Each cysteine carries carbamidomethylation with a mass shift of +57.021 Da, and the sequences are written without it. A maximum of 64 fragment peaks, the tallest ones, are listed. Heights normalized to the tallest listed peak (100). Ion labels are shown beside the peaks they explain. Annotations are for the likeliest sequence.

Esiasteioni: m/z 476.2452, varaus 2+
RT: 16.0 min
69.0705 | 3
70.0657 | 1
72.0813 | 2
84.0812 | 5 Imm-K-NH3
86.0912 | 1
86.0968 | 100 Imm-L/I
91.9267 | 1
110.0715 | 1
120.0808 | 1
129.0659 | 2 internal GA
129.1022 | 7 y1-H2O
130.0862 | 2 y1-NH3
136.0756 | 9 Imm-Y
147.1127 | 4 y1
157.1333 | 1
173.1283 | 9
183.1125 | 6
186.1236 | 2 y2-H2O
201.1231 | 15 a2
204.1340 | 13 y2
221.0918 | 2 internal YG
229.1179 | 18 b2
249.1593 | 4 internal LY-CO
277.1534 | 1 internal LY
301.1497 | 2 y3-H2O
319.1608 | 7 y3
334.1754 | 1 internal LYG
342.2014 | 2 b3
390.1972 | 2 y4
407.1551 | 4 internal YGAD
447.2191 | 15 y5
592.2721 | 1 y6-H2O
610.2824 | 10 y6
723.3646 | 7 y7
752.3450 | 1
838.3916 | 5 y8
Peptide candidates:
1) IDLYGADGK - very strong
Molecular formula: C42H66N10O15
Theoretical neutral mass: 950.4709 Da
Error: +5.2 ppm
Explained intensity: 89%
Bonds covered: 8 of 8
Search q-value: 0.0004
Source protein: Methyl-coenzyme M reductase II subunit beta (mrtB, P21111)
Protein positions: 8-16
Protein's organism: Methanothermobacter thermautotrophicus

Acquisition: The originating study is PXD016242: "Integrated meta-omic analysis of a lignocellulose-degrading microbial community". The sample: organism: SEM1b microbial consortium (Ruminiclostridium thermocellum, Coprothermobacter proteolyticus, Methanothermobacter thermautotrophicus and others); material: cells from culture; medium: spruce cellulose medium; time: 13 h. Proteins were subjected to digestion with trypsin. Setup: Q Exactive, HCD.